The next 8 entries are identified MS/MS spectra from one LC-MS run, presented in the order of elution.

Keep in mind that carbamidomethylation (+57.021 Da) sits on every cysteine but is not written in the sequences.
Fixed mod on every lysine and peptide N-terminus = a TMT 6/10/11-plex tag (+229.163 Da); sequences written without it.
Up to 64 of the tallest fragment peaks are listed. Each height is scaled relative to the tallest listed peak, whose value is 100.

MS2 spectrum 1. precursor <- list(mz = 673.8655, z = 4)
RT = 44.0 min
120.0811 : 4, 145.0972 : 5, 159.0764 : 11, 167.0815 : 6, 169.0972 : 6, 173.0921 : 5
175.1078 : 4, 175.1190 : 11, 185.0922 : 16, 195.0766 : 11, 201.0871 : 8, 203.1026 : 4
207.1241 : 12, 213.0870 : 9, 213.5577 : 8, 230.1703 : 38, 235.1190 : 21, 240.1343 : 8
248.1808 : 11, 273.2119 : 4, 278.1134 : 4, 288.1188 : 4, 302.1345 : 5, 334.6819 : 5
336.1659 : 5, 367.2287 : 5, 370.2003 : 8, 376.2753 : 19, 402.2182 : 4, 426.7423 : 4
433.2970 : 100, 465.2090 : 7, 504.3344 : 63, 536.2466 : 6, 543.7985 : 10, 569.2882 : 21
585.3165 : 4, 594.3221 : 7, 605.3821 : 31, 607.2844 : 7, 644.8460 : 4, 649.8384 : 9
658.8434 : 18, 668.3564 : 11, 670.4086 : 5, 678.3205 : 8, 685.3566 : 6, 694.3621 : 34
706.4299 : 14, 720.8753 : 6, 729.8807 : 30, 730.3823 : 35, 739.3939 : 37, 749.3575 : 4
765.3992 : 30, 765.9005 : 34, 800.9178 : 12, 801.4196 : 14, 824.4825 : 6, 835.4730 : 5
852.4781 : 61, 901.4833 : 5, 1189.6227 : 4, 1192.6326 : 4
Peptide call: HSDVALPHTEAAAAVSAETTAGK
Confidence: confident
Other contenders: none
Fragment ions:
120.0811 : 4 (unassigned), 145.0972 : 5 (TA-28 internal), 159.0764 : 11 (SA internal), 167.0815 : 6 (unassigned), 169.0972 : 6 (unassigned), 173.0921 : 5 (TA internal)
175.1078 : 4 (TT-28 internal), 175.1190 : 11 (unassigned), 185.0922 : 16 (TT-18 internal), 195.0766 : 11 (unassigned), 201.0871 : 8 (EA internal), 203.1026 : 4 (TT internal)
207.1241 : 12 (PH-28 internal), 213.0870 : 9 (unassigned), 213.5577 : 8 (unassigned), 230.1703 : 38 (intact tag), 235.1190 : 21 (PH internal), 240.1343 : 8 (unassigned)
248.1808 : 11 (unassigned), 273.2119 : 4 (unassigned), 278.1134 : 4 (unassigned), 288.1188 : 4 (SAE internal), 302.1345 : 5 (SDV internal), 334.6819 : 5 (b4(2+))
336.1659 : 5 (PHT internal), 367.2287 : 5 (b1), 370.2003 : 8 (b5(2+)), 376.2753 : 19 (y1), 402.2182 : 4 (unassigned), 426.7423 : 4 (b6(2+))
433.2970 : 100 (y2), 465.2090 : 7 (PHTE internal), 504.3344 : 63 (y3), 536.2466 : 6 (PHTEA internal), 543.7985 : 10 (b8(2+)), 569.2882 : 21 (b3)
585.3165 : 4 (b9-18(2+)), 594.3221 : 7 (b9(2+)), 605.3821 : 31 (y4), 607.2844 : 7 (PHTEAA internal), 644.8460 : 4 (y12-17(2+)), 649.8384 : 9 (b10-18(2+))
658.8434 : 18 (b10(2+)), 668.3564 : 11 (b4), 670.4086 : 5 (unassigned), 678.3205 : 8 (unassigned), 685.3566 : 6 (b11-18(2+)), 694.3621 : 34 (b11(2+))
706.4299 : 14 (y5), 720.8753 : 6 (b12-18(2+)), 729.8807 : 30 (b12(2+)), 730.3823 : 35 (b12(2+)+i), 739.3939 : 37 (b5), 749.3575 : 4 (unassigned)
765.3992 : 30 (b13(2+)), 765.9005 : 34 (b13(2+)+i), 800.9178 : 12 (b14(2+)), 801.4196 : 14 (b14(2+)+i), 824.4825 : 6 (a6), 835.4730 : 5 (y6)
852.4781 : 61 (b6), 901.4833 : 5 (unassigned), 1189.6227 : 4 (unassigned), 1192.6326 : 4 (unassigned)

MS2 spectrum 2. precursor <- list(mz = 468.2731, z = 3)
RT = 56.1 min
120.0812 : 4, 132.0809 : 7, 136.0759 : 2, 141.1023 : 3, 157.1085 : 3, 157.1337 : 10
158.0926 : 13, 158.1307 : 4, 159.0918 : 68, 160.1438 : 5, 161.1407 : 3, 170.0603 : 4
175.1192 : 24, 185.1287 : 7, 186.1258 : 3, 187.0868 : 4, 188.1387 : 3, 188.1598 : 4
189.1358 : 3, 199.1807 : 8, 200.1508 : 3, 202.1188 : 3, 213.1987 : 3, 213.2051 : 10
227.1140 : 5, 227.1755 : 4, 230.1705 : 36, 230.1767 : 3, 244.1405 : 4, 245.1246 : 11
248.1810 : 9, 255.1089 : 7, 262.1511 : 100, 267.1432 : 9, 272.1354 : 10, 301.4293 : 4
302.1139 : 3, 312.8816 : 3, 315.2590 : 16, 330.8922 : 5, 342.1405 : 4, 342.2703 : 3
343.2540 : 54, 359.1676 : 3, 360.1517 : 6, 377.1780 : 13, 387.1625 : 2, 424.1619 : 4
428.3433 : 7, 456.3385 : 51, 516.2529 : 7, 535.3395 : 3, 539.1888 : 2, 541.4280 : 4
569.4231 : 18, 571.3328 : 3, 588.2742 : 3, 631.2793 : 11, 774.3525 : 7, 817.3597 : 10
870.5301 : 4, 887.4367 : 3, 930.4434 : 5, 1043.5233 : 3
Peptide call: LLLWDRDSR
Confidence: confident
Other contenders: none
Fragment ions:
120.0812 : 4 (unassigned), 132.0809 : 7 (unassigned), 136.0759 : 2 (unassigned), 141.1023 : 3 (unassigned), 157.1085 : 3 (y1-18), 157.1337 : 10 (unassigned)
158.0926 : 13 (y1-17), 158.1307 : 4 (unassigned), 159.0918 : 68 (imm(W)), 160.1438 : 5 (unassigned), 161.1407 : 3 (unassigned), 170.0603 : 4 (unassigned)
175.1192 : 24 (y1), 185.1287 : 7 (unassigned), 186.1258 : 3 (unassigned), 187.0868 : 4 (unassigned), 188.1387 : 3 (unassigned), 188.1598 : 4 (unassigned)
189.1358 : 3 (unassigned), 199.1807 : 8 (LL-28 internal), 200.1508 : 3 (unassigned), 202.1188 : 3 (unassigned), 213.1987 : 3 (unassigned), 213.2051 : 10 (unassigned)
227.1140 : 5 (unassigned), 227.1755 : 4 (LL internal), 230.1705 : 36 (intact tag), 230.1767 : 3 (unassigned), 244.1405 : 4 (y2-18), 245.1246 : 11 (y2-17)
248.1810 : 9 (unassigned), 255.1089 : 7 (unassigned), 262.1511 : 100 (y2), 267.1432 : 9 (y4(2+)), 272.1354 : 10 (DR internal), 301.4293 : 4 (unassigned)
302.1139 : 3 (WD internal), 312.8816 : 3 (unassigned), 315.2590 : 16 (a1), 330.8922 : 5 (unassigned), 342.1405 : 4 (unassigned), 342.2703 : 3 (unassigned)
343.2540 : 54 (b1), 359.1676 : 3 (y3-18), 360.1517 : 6 (y3-17), 377.1780 : 13 (y3), 387.1625 : 2 (DRD internal), 424.1619 : 4 (unassigned)
428.3433 : 7 (a2), 456.3385 : 51 (b2), 516.2529 : 7 (y4-17), 535.3395 : 3 (unassigned), 539.1888 : 2 (unassigned), 541.4280 : 4 (a3)
569.4231 : 18 (b3), 571.3328 : 3 (b7(2+)), 588.2742 : 3 (unassigned), 631.2793 : 11 (y5-17), 774.3525 : 7 (unassigned), 817.3597 : 10 (y6-17)
870.5301 : 4 (b5), 887.4367 : 3 (unassigned), 930.4434 : 5 (y7-17), 1043.5233 : 3 (y8-17)

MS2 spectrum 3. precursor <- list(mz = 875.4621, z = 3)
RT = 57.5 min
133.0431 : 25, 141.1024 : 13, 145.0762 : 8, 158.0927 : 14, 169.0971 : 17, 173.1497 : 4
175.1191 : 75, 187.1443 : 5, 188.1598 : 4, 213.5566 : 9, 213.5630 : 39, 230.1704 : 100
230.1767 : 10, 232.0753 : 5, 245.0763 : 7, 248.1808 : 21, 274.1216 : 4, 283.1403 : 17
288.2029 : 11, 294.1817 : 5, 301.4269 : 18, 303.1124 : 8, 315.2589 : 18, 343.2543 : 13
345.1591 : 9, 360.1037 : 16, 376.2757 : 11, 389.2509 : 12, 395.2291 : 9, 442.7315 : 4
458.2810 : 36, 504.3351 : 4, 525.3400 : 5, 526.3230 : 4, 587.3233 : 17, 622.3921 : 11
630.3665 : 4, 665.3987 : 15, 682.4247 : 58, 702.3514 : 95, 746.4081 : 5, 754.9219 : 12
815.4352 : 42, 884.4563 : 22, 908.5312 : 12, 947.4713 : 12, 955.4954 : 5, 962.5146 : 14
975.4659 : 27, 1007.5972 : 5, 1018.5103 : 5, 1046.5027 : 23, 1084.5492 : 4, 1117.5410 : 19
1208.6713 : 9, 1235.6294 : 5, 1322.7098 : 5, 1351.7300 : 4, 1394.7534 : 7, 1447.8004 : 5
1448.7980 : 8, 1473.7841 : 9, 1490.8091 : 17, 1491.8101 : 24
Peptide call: LDEDLCAAPANGGSVSRPPVTLR
Confidence: confident
Other contenders: none
Fragment ions:
133.0431 : 25 (imm(C(cam))), 141.1024 : 13 (AP-28 internal), 145.0762 : 8 (unassigned), 158.0927 : 14 (y1-17), 169.0971 : 17 (AP internal), 173.1497 : 4 (unassigned)
175.1191 : 75 (y1), 187.1443 : 5 (unassigned), 188.1598 : 4 (unassigned), 213.5566 : 9 (unassigned), 213.5630 : 39 (unassigned), 230.1704 : 100 (intact tag)
230.1767 : 10 (unassigned), 232.0753 : 5 (CA internal), 245.0763 : 7 (DE internal), 248.1808 : 21 (unassigned), 274.1216 : 4 (LC internal), 283.1403 : 17 (PAN internal)
288.2029 : 11 (y2), 294.1817 : 5 (PPV internal), 301.4269 : 18 (unassigned), 303.1124 : 8 (CAA internal), 315.2589 : 18 (a1), 343.2543 : 13 (b1)
345.1591 : 9 (LCA internal), 360.1037 : 16 (DED internal), 376.2757 : 11 (unassigned), 389.2509 : 12 (y3), 395.2291 : 9 (PPVT internal), 442.7315 : 4 (unassigned)
458.2810 : 36 (b2), 504.3351 : 4 (unassigned), 525.3400 : 5 (unassigned), 526.3230 : 4 (unassigned), 587.3233 : 17 (b3), 622.3921 : 11 (unassigned)
630.3665 : 4 (unassigned), 665.3987 : 15 (y6-17), 682.4247 : 58 (y6), 702.3514 : 95 (b4), 746.4081 : 5 (unassigned), 754.9219 : 12 (unassigned)
815.4352 : 42 (b5), 884.4563 : 22 (unassigned), 908.5312 : 12 (y8-17), 947.4713 : 12 (a6), 955.4954 : 5 (unassigned), 962.5146 : 14 (unassigned)
975.4659 : 27 (b6), 1007.5972 : 5 (y9-17), 1018.5103 : 5 (a7), 1046.5027 : 23 (b7), 1084.5492 : 4 (unassigned), 1117.5410 : 19 (b8)
1208.6713 : 9 (y12-17), 1235.6294 : 5 (unassigned), 1322.7098 : 5 (y13-17), 1351.7300 : 4 (unassigned), 1394.7534 : 7 (unassigned), 1447.8004 : 5 (unassigned)
1448.7980 : 8 (unassigned), 1473.7841 : 9 (unassigned), 1490.8091 : 17 (y15-17), 1491.8101 : 24 (y15-17+i)

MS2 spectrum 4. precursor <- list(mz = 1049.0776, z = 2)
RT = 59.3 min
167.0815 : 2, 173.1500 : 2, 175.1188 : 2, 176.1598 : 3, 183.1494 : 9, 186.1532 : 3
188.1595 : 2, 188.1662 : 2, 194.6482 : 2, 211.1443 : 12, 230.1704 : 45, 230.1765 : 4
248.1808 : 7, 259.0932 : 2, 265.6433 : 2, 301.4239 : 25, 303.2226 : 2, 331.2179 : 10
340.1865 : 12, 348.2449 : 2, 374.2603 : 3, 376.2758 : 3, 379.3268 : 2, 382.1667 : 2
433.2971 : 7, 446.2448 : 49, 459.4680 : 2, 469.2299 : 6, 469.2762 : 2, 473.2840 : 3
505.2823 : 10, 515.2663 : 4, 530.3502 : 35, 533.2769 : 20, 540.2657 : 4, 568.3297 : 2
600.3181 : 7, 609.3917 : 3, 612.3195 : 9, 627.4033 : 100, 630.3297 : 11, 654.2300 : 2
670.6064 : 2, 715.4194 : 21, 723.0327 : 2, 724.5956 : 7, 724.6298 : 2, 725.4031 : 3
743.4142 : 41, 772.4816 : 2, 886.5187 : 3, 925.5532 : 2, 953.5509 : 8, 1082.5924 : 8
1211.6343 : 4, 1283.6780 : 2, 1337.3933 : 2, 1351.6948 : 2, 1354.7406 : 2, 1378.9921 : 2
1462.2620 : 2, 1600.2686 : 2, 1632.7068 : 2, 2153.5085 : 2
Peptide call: TDSPLPLEEASTPPGK
Confidence: confident
Other contenders: none
Fragment ions:
167.0815 : 2 (unassigned), 173.1500 : 2 (unassigned), 175.1188 : 2 (unassigned), 176.1598 : 3 (unassigned), 183.1494 : 9 (PL-28 internal), 186.1532 : 3 (unassigned)
188.1595 : 2 (unassigned), 188.1662 : 2 (unassigned), 194.6482 : 2 (unassigned), 211.1443 : 12 (PL internal), 230.1704 : 45 (intact tag), 230.1765 : 4 (unassigned)
248.1808 : 7 (unassigned), 259.0932 : 2 (EE internal), 265.6433 : 2 (unassigned), 301.4239 : 25 (unassigned), 303.2226 : 2 (a1), 331.2179 : 10 (b1)
340.1865 : 12 (PLE internal), 348.2449 : 2 (unassigned), 374.2603 : 3 (unassigned), 376.2758 : 3 (y1), 379.3268 : 2 (unassigned), 382.1667 : 2 (unassigned)
433.2971 : 7 (y2), 446.2448 : 49 (b2), 459.4680 : 2 (unassigned), 469.2299 : 6 (PLEE internal), 469.2762 : 2 (unassigned), 473.2840 : 3 (unassigned)
505.2823 : 10 (a3), 515.2663 : 4 (b3-18), 530.3502 : 35 (y3), 533.2769 : 20 (b3), 540.2657 : 4 (PLEEA internal), 568.3297 : 2 (unassigned)
600.3181 : 7 (unassigned), 609.3917 : 3 (y4-18), 612.3195 : 9 (b4-18), 627.4033 : 100 (y4), 630.3297 : 11 (b4), 654.2300 : 2 (unassigned)
670.6064 : 2 (unassigned), 715.4194 : 21 (a5), 723.0327 : 2 (unassigned), 724.5956 : 7 (unassigned), 724.6298 : 2 (unassigned), 725.4031 : 3 (b5-18)
743.4142 : 41 (b5), 772.4816 : 2 (unassigned), 886.5187 : 3 (y7), 925.5532 : 2 (a7), 953.5509 : 8 (b7), 1082.5924 : 8 (b8)
1211.6343 : 4 (b9), 1283.6780 : 2 (unassigned), 1337.3933 : 2 (unassigned), 1351.6948 : 2 (b11-18), 1354.7406 : 2 (y11), 1378.9921 : 2 (unassigned)
1462.2620 : 2 (unassigned), 1600.2686 : 2 (unassigned), 1632.7068 : 2 (unassigned), 2153.5085 : 2 (unassigned)

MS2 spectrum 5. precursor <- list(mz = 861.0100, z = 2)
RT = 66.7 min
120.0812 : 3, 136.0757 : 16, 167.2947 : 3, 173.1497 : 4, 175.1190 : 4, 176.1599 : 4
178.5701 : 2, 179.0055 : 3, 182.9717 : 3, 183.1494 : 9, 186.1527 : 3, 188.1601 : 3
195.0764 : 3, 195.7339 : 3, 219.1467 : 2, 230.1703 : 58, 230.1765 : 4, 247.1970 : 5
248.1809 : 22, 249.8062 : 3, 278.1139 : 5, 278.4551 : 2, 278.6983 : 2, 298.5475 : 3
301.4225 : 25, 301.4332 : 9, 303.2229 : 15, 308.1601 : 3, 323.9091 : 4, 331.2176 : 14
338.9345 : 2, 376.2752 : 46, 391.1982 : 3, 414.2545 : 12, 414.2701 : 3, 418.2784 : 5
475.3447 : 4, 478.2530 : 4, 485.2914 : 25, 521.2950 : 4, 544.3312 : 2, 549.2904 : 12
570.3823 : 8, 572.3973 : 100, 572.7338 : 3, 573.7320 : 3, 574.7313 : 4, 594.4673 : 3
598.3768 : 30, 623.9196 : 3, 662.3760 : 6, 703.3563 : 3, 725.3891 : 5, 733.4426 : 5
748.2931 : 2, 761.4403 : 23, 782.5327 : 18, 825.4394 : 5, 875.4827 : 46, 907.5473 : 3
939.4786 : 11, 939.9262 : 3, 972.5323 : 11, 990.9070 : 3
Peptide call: TM(ox)ALYNPIPVK
Confidence: confident
Other contenders: none
Fragment ions:
120.0812 : 3 (unassigned), 136.0757 : 16 (imm(Y)), 167.2947 : 3 (unassigned), 173.1497 : 4 (unassigned), 175.1190 : 4 (unassigned), 176.1599 : 4 (unassigned)
178.5701 : 2 (unassigned), 179.0055 : 3 (unassigned), 182.9717 : 3 (unassigned), 183.1494 : 9 (unassigned), 186.1527 : 3 (unassigned), 188.1601 : 3 (unassigned)
195.0764 : 3 (unassigned), 195.7339 : 3 (unassigned), 219.1467 : 2 (unassigned), 230.1703 : 58 (intact tag), 230.1765 : 4 (unassigned), 247.1970 : 5 (unassigned)
248.1809 : 22 (unassigned), 249.8062 : 3 (unassigned), 278.1139 : 5 (unassigned), 278.4551 : 2 (unassigned), 278.6983 : 2 (unassigned), 298.5475 : 3 (unassigned)
301.4225 : 25 (unassigned), 301.4332 : 9 (unassigned), 303.2229 : 15 (a1), 308.1601 : 3 (unassigned), 323.9091 : 4 (unassigned), 331.2176 : 14 (b1)
338.9345 : 2 (unassigned), 376.2752 : 46 (y1), 391.1982 : 3 (LYN internal), 414.2545 : 12 (b2-64), 414.2701 : 3 (unassigned), 418.2784 : 5 (unassigned)
475.3447 : 4 (y2), 478.2530 : 4 (b2), 485.2914 : 25 (b3-64), 521.2950 : 4 (a3), 544.3312 : 2 (unassigned), 549.2904 : 12 (b3)
570.3823 : 8 (unassigned), 572.3973 : 100 (y3), 572.7338 : 3 (unassigned), 573.7320 : 3 (unassigned), 574.7313 : 4 (unassigned), 594.4673 : 3 (unassigned)
598.3768 : 30 (b4-64), 623.9196 : 3 (unassigned), 662.3760 : 6 (b4), 703.3563 : 3 (unassigned), 725.3891 : 5 (unassigned), 733.4426 : 5 (unassigned)
748.2931 : 2 (unassigned), 761.4403 : 23 (b5-64), 782.5327 : 18 (y5), 825.4394 : 5 (b5), 875.4827 : 46 (b6-64), 907.5473 : 3 (unassigned)
939.4786 : 11 (b6), 939.9262 : 3 (unassigned), 972.5323 : 11 (b7-64), 990.9070 : 3 (unassigned)

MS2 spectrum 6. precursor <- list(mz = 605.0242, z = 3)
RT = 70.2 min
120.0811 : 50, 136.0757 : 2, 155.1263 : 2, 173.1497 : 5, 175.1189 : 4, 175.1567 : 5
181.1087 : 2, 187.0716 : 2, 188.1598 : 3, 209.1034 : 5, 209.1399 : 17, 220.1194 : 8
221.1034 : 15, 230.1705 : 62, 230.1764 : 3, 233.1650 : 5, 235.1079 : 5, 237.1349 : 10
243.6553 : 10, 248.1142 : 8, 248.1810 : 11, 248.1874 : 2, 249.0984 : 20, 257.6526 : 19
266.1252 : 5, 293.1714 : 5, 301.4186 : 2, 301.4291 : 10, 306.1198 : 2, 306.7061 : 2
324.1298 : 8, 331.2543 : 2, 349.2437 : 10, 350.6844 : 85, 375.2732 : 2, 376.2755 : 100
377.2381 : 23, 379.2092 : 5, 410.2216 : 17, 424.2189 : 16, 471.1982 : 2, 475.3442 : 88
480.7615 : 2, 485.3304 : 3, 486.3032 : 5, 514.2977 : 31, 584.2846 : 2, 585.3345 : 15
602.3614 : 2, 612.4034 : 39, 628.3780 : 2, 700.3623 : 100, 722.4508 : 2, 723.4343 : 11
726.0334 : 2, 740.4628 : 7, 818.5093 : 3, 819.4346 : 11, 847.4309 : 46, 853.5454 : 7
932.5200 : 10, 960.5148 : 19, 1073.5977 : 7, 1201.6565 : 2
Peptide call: FHADFLLQHVK
Confidence: confident
Other contenders: none
Fragment ions:
120.0811 : 50 (imm(F)), 136.0757 : 2 (unassigned), 155.1263 : 2 (unassigned), 173.1497 : 5 (unassigned), 175.1189 : 4 (unassigned), 175.1567 : 5 (unassigned)
181.1087 : 2 (HA-28 internal), 187.0716 : 2 (AD internal), 188.1598 : 3 (unassigned), 209.1034 : 5 (HA internal), 209.1399 : 17 (HV-28 internal), 220.1194 : 8 (unassigned)
221.1034 : 15 (unassigned), 230.1705 : 62 (intact tag), 230.1764 : 3 (unassigned), 233.1650 : 5 (unassigned), 235.1079 : 5 (unassigned), 237.1349 : 10 (HV internal)
243.6553 : 10 (unassigned), 248.1142 : 8 (unassigned), 248.1810 : 11 (unassigned), 248.1874 : 2 (unassigned), 249.0984 : 20 (unassigned), 257.6526 : 19 (b2(2+))
266.1252 : 5 (QH internal), 293.1714 : 5 (b3(2+)), 301.4186 : 2 (unassigned), 301.4291 : 10 (unassigned), 306.1198 : 2 (unassigned), 306.7061 : 2 (y3(2+))
324.1298 : 8 (HAD internal), 331.2543 : 2 (unassigned), 349.2437 : 10 (a1), 350.6844 : 85 (b4(2+)), 375.2732 : 2 (unassigned), 376.2755 : 100 (y1)
377.2381 : 23 (b1), 379.2092 : 5 (LQH internal), 410.2216 : 17 (unassigned), 424.2189 : 16 (b5(2+)), 471.1982 : 2 (HADF internal), 475.3442 : 88 (y2)
480.7615 : 2 (b6(2+)), 485.3304 : 3 (unassigned), 486.3032 : 5 (a2), 514.2977 : 31 (b2), 584.2846 : 2 (unassigned), 585.3345 : 15 (b3)
602.3614 : 2 (unassigned), 612.4034 : 39 (y3), 628.3780 : 2 (unassigned), 700.3623 : 100 (b4), 722.4508 : 2 (y4-18), 723.4343 : 11 (y4-17)
726.0334 : 2 (unassigned), 740.4628 : 7 (y4), 818.5093 : 3 (unassigned), 819.4346 : 11 (a5), 847.4309 : 46 (b5), 853.5454 : 7 (y5)
932.5200 : 10 (a6), 960.5148 : 19 (b6), 1073.5977 : 7 (b7), 1201.6565 : 2 (b8)

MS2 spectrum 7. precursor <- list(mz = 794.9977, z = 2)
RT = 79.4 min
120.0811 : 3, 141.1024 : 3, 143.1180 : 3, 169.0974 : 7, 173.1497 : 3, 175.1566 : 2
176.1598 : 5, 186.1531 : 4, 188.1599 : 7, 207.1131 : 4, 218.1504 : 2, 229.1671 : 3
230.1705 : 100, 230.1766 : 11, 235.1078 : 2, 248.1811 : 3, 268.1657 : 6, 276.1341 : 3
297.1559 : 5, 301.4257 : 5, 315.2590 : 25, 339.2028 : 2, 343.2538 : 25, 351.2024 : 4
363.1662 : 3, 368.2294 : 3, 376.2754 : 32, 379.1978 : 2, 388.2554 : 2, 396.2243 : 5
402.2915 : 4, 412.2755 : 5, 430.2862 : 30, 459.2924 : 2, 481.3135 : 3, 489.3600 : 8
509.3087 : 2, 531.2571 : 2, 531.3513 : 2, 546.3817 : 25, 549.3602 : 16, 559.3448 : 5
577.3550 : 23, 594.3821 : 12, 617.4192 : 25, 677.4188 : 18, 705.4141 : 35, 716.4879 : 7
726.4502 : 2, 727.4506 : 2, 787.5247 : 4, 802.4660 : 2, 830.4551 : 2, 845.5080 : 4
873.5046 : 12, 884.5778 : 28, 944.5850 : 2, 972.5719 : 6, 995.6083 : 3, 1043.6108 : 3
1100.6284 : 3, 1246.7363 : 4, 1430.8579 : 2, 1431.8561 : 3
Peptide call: ISFQPAVAGIK
Confidence: confident
Other contenders: none
Fragment ions:
120.0811 : 3 (imm(F)), 141.1024 : 3 (PA-28 internal), 143.1180 : 3 (unassigned), 169.0974 : 7 (PA internal), 173.1497 : 3 (unassigned), 175.1566 : 2 (unassigned)
176.1598 : 5 (unassigned), 186.1531 : 4 (unassigned), 188.1599 : 7 (unassigned), 207.1131 : 4 (SF-28 internal), 218.1504 : 2 (unassigned), 229.1671 : 3 (unassigned)
230.1705 : 100 (intact tag), 230.1766 : 11 (unassigned), 235.1078 : 2 (SF internal), 248.1811 : 3 (unassigned), 268.1657 : 6 (PAV internal), 276.1341 : 3 (FQ internal)
297.1559 : 5 (QPA internal), 301.4257 : 5 (unassigned), 315.2590 : 25 (a1), 339.2028 : 2 (PAVA internal), 343.2538 : 25 (b1), 351.2024 : 4 (unassigned)
363.1662 : 3 (SFQ internal), 368.2294 : 3 (unassigned), 376.2754 : 32 (y1), 379.1978 : 2 (unassigned), 388.2554 : 2 (unassigned), 396.2243 : 5 (QPAV internal)
402.2915 : 4 (a2), 412.2755 : 5 (b2-18), 430.2862 : 30 (b2), 459.2924 : 2 (unassigned), 481.3135 : 3 (unassigned), 489.3600 : 8 (y2)
509.3087 : 2 (PAVAGI internal), 531.2571 : 2 (unassigned), 531.3513 : 2 (unassigned), 546.3817 : 25 (y3), 549.3602 : 16 (a3), 559.3448 : 5 (b3-18)
577.3550 : 23 (b3), 594.3821 : 12 (unassigned), 617.4192 : 25 (y4), 677.4188 : 18 (a4), 705.4141 : 35 (b4), 716.4879 : 7 (y5)
726.4502 : 2 (unassigned), 727.4506 : 2 (unassigned), 787.5247 : 4 (y6), 802.4660 : 2 (b5), 830.4551 : 2 (unassigned), 845.5080 : 4 (a6)
873.5046 : 12 (b6), 884.5778 : 28 (y7), 944.5850 : 2 (unassigned), 972.5719 : 6 (b7), 995.6083 : 3 (y8-17), 1043.6108 : 3 (b8)
1100.6284 : 3 (b9), 1246.7363 : 4 (y10), 1430.8579 : 2 (unassigned), 1431.8561 : 3 (unassigned)

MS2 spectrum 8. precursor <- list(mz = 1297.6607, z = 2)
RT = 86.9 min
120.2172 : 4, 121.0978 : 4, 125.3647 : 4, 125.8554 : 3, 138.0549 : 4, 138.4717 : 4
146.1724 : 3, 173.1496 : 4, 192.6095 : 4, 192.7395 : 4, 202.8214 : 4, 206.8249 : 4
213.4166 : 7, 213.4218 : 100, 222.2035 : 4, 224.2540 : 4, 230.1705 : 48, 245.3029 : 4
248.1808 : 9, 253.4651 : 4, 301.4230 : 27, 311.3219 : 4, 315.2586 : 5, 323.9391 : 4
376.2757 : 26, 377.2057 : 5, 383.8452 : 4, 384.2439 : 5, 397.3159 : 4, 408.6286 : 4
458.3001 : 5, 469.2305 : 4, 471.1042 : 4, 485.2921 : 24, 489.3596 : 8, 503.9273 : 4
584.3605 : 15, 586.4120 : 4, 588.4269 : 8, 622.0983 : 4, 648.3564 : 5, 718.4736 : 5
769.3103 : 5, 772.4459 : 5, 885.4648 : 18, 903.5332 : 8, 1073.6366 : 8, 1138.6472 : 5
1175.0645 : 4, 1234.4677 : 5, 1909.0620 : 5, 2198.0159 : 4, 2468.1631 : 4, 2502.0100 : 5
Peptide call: M(ox)ATVWDEAEQDGIGEEVLK
Confidence: fairly confident
Other contenders: none
Fragment ions:
120.2172 : 4 (unassigned), 121.0978 : 4 (unassigned), 125.3647 : 4 (unassigned), 125.8554 : 3 (unassigned), 138.0549 : 4 (unassigned), 138.4717 : 4 (unassigned)
146.1724 : 3 (unassigned), 173.1496 : 4 (unassigned), 192.6095 : 4 (unassigned), 192.7395 : 4 (unassigned), 202.8214 : 4 (unassigned), 206.8249 : 4 (unassigned)
213.4166 : 7 (unassigned), 213.4218 : 100 (unassigned), 222.2035 : 4 (unassigned), 224.2540 : 4 (unassigned), 230.1705 : 48 (intact tag), 245.3029 : 4 (unassigned)
248.1808 : 9 (unassigned), 253.4651 : 4 (unassigned), 301.4230 : 27 (unassigned), 311.3219 : 4 (unassigned), 315.2586 : 5 (unassigned), 323.9391 : 4 (unassigned)
376.2757 : 26 (y1), 377.2057 : 5 (b1), 383.8452 : 4 (unassigned), 384.2439 : 5 (b2-64), 397.3159 : 4 (unassigned), 408.6286 : 4 (unassigned)
458.3001 : 5 (unassigned), 469.2305 : 4 (unassigned), 471.1042 : 4 (unassigned), 485.2921 : 24 (b3-64), 489.3596 : 8 (y2), 503.9273 : 4 (unassigned)
584.3605 : 15 (b4-64), 586.4120 : 4 (unassigned), 588.4269 : 8 (y3), 622.0983 : 4 (unassigned), 648.3564 : 5 (b4), 718.4736 : 5 (unassigned)
769.3103 : 5 (unassigned), 772.4459 : 5 (unassigned), 885.4648 : 18 (b6-64), 903.5332 : 8 (y6), 1073.6366 : 8 (y8), 1138.6472 : 5 (unassigned)
1175.0645 : 4 (unassigned), 1234.4677 : 5 (unassigned), 1909.0620 : 5 (unassigned), 2198.0159 : 4 (unassigned), 2468.1631 : 4 (unassigned), 2502.0100 : 5 (unassigned)

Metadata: The sample analysed here came from Mus musculus. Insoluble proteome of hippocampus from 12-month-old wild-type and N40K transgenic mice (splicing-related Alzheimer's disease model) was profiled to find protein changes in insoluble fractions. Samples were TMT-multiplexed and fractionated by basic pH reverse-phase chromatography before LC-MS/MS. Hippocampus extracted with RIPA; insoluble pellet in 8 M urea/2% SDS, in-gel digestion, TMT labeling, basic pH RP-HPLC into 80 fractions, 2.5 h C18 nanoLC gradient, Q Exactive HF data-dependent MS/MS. Sample details: run type: fraction series; material: hippocampus; time: 12 months of age; extract: RIPA-insoluble fraction (8 M urea, 2% SDS); tmt mix: wild type and N40K transgenic; fraction: 33. Digestion: trypsin. Instrument: Q Exactive HF, HCD.